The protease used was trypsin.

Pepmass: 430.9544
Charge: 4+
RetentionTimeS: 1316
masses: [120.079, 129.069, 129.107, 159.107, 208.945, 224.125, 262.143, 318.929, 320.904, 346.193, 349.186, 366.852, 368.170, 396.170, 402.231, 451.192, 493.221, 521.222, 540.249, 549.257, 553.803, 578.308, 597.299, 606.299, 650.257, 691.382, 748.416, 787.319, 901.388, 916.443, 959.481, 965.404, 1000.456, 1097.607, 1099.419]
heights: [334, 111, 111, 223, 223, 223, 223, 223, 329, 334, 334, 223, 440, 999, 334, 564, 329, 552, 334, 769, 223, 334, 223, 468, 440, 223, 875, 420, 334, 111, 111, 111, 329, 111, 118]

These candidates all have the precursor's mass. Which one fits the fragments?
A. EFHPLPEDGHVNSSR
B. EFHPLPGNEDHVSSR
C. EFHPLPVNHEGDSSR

C, peptide EFHPLPVNHEGDSSR. Looking at matched b and y ions, we get 5 for A, 4 for B and 9 for C.

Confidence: very strong
Fragment assignments:
120.079 imm. F
262.143 y2
349.186 y3
396.170 b3-H2O
451.192 y8^2
493.221 b4-H2O
521.222 y5
540.249 y10-H2O^2
549.257 y10^2
597.299 y11-NH3^2
606.299 b5-H2O
650.257 y6
787.319 y7
901.388 y8
916.443 b8-H2O
1000.456 y9